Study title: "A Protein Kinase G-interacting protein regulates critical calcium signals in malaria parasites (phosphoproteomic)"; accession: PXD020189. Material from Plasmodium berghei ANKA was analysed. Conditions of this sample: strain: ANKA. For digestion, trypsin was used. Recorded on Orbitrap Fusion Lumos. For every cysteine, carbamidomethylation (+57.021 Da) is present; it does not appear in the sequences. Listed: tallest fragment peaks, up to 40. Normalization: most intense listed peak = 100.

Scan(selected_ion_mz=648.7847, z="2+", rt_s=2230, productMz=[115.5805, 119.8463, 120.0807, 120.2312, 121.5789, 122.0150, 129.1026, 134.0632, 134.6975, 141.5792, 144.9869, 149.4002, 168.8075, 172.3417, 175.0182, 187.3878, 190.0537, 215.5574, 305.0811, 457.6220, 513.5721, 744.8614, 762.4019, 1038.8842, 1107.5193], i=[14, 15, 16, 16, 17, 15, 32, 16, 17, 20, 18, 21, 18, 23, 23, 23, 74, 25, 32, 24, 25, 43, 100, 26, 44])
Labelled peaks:
m/z 129.1026: y1-H2O+
m/z 190.0537: b1+
m/z 305.0811: b2+
m/z 762.4019: y8+
m/z 1107.5193: y11+
Proposed sequence: [Acetyl]-M[Oxidation]DTEPSSSLSGK
ID confidence: very likely, 90%
Elemental formula: C51H85N13O24S
Mass error: -0.2 ppm
Matched intensity: 40%
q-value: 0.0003
Protein match: HTH OST-type domain-containing protein (PBANKA_1115200, A0A509AM20)
Protein positions: 1-12
Organism: Plasmodium berghei
Measured neutral mass: 1295.555 Da
Residues the ladder does not order: T3-E4, P5-K12